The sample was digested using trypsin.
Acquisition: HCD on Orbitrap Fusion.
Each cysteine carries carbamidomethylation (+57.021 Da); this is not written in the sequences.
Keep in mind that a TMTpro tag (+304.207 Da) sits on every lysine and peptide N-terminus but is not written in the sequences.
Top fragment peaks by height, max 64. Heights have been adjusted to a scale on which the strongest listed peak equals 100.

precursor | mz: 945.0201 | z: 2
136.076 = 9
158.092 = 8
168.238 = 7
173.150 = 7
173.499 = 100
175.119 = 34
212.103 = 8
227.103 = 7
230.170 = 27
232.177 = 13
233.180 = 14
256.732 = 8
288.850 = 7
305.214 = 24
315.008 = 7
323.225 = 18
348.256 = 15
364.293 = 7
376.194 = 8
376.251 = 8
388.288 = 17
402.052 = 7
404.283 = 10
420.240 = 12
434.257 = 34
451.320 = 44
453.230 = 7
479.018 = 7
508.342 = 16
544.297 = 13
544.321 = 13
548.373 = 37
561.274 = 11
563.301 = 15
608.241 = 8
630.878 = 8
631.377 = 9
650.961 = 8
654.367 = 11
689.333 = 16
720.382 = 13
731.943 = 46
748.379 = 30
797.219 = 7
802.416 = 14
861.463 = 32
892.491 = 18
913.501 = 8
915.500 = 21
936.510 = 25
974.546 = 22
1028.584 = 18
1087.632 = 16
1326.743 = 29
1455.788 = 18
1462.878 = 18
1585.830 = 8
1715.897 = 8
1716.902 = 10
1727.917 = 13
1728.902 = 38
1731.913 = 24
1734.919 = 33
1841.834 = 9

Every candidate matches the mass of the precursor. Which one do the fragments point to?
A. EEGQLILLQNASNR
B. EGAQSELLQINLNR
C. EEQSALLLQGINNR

Option A: EEGQLILLQNASNR.

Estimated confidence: near certain, 99%
Assignments: y1-NH3 = 158.092; y1 = 175.119; whole tag = 305.214; y3 = 376.194; b1 = 434.257; y5 = 561.274; b2 = 563.301; y6 = 689.333; a4 = 720.382; b4 = 748.379; y7 = 802.416; b5 = 861.463; y8 = 915.500; p-NH3²⁺ = 936.510; b6 = 974.546; y9 = 1028.584; b7 = 1087.632; y12 = 1326.743; y13 = 1455.788